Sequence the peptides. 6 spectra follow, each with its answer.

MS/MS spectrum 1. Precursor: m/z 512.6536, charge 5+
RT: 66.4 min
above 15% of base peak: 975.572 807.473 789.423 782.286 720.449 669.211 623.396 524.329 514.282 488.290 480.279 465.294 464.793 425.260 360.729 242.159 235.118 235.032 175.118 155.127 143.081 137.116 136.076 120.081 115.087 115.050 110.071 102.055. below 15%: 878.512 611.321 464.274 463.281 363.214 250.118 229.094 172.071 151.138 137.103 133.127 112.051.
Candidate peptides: {"AAGGGGGGENYDDPHKTPASPVVHIR": "90%"}
Mods: none; Theoretical neutral mass: 2558.2262 Da; Precursor error: +2.1 ppm; Organism: Homo sapiens; Order taken from the database: G3-N10, Y11-D13, P14-T17, H24-I25
Fragment matches: immonium E = 102.055, immonium H = 110.071, GG internal = 115.050, a(2) = 115.087, immonium Y = 136.076, b(2) = 143.081, GGG internal = 172.071, y(1) = 175.118, GGGG internal = 229.094, PH internal = 235.118, y(6)^2+ = 360.729, PHK internal = 363.214, y(3) = 425.260, y(13)^3+ = 480.279, y(9)^2+ = 488.290, y(4) = 524.329, y(16)^3+ = 611.321, y(5) = 623.396, y(6) = 720.449, y(7) = 807.473, y(8) = 878.512, y(9) = 975.572

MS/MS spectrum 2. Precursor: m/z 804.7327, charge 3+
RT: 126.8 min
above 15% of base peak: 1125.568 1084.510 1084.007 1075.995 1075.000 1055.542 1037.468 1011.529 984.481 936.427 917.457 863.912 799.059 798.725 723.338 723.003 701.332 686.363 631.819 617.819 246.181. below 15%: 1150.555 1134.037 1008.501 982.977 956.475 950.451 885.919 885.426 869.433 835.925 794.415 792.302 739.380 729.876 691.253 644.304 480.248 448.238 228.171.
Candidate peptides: {"RIMGLDLPDGGHLTHGYMSDVK": "90%"}
Mods: none; Theoretical neutral mass: 2411.1726 Da; Precursor error: +1.5 ppm; Organism: Homo sapiens; Order taken from the database: R1-D6, L7-D9, H15-G16, S19-D20, V21-K22
Fragment matches: y(2)-18 = 228.171, y(2) = 246.181, y(4) = 448.238, b(12)^2+ = 631.819, y(11)^2+ = 644.304, b(6) = 686.363, y(13)^2+ = 701.332, b(14)-18^2+ = 729.876, precursor-18^3+ = 798.725, precursor-17^3+ = 799.059, b(16)^2+ = 835.925, y(16)^2+ = 863.912, b(17)^2+ = 917.457, y(8) = 936.427, b(18)^2+ = 982.977, b(9) = 1011.529, y(9) = 1037.468, b(20)-18^2+ = 1075.000, b(20)^2+ = 1084.007, b(20)^2+ iso1 = 1084.510, b(11) = 1125.568, y(10) = 1150.555

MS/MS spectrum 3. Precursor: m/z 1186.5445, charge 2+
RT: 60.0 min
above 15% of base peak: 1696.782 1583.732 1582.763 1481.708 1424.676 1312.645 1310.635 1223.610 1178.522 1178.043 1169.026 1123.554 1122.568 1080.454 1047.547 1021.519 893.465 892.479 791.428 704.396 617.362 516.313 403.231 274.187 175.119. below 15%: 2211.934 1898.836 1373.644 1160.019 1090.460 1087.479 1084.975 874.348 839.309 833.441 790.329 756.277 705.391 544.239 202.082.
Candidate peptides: {"VSSNSSNNTGNSTTETSSTLEVR": "99%"}
Mods: none; Theoretical neutral mass: 2371.0735 Da; Precursor error: +0.4 ppm; Organism: Homo sapiens; Order taken from the database: V1-N7
Fragment matches: y(1) = 175.119, SN internal = 202.082, y(2) = 274.187, y(3) = 403.231, y(4) = 516.313, b(6)-18 = 544.239, y(5) = 617.362, y(6) = 704.396, b(8) = 790.329, y(7) = 791.428, b(9)-17 = 874.348, y(8) = 892.479, y(9) = 1021.519, y(21)-17^2+ = 1084.975, y(10) = 1122.568, precursor-17^2+ = 1178.043, y(11) = 1223.610, y(12) = 1310.635, y(13) = 1424.676, y(14) = 1481.708, y(15) = 1582.763, y(16) = 1696.782

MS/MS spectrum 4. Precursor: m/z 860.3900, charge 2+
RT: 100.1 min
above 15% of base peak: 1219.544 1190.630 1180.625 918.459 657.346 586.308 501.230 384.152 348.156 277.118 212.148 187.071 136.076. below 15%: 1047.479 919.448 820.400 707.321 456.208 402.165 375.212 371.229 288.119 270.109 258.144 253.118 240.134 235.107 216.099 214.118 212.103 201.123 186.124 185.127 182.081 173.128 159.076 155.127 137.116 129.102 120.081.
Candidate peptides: {"DATNVGDEGGFAPN[Deamidated]ILE": "99%"}
Mods: deamidation on N14; Theoretical neutral mass: 1718.7635 Da; Precursor error: +1.1 ppm; Order taken from the database: D1-A2, G6-E8, G9-F11, P13-E17
Fragment matches: immonium F = 120.081, a(2) = 159.076, b(2) = 187.071, b(3)-18 = 270.109, b(3) = 288.119, b(4)-18 = 384.152, b(4) = 402.165, b(5) = 501.230, y(5) = 586.308, y(6) = 657.346, y(9) = 918.459, y(12) = 1219.544

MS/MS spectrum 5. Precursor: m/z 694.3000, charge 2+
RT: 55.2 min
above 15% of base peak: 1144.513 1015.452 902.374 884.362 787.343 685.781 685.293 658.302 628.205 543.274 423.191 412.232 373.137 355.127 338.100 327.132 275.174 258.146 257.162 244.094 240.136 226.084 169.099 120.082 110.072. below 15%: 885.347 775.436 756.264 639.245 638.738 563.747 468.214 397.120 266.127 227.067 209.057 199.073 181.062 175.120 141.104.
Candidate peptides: {"ENELDEDMHQK": "99%"}
Mods: none; Theoretical neutral mass: 1386.5722 Da; Precursor error: +9.6 ppm; Organism: Homo sapiens; Order taken from the database: E1-N2, Q10-K11
Fragment matches: immonium H = 110.072, b(2)-18 = 226.084, b(2)-17 = 227.067, b(2) = 244.094, y(2)-18 = 257.162, y(2)-17 = 258.146, HQ internal = 266.127, y(2) = 275.174, b(3)-18 = 355.127, b(3) = 373.137, y(3) = 412.232, b(4)-18 = 468.214, y(4) = 543.274, y(9)-18^2+ = 563.747, y(5) = 658.302, precursor-18^2+ = 685.293, precursor-17^2+ = 685.781, y(6) = 787.343, y(7)-18 = 884.362, y(7)-17 = 885.347, y(7) = 902.374, y(8) = 1015.452, y(9) = 1144.513

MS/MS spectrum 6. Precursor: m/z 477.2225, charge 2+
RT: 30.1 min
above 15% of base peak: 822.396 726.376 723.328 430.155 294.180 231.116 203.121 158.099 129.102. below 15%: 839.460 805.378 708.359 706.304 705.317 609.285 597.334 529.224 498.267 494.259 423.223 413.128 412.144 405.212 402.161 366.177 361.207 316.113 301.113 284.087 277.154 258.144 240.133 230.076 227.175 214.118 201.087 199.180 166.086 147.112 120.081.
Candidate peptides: {"MVNDAEKF": "99%"}
Mods: none; Theoretical neutral mass: 952.4324 Da; Precursor error: -2.1 ppm; Organism: Homo sapiens; Order taken from the database: none
Fragment matches: immonium F = 120.081, y(1) = 166.086, AE internal = 201.087, a(2) = 203.121, VN internal = 214.118, ND internal = 230.076, b(2) = 231.116, EK-18 internal = 240.133, EK internal = 258.144, y(2)-17 = 277.154, y(2) = 294.180, NDA internal = 301.113, DAE internal = 316.113, y(3)-18 = 405.212, y(3) = 423.223, NDAE internal = 430.155, y(4) = 494.259, y(5) = 609.285, y(6)-18 = 705.317, y(6)-17 = 706.304, y(6) = 723.328, y(7)-17 = 805.378, y(7) = 822.396

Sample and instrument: The analysed material came from Homo sapiens. Fragmentation mode: HCD.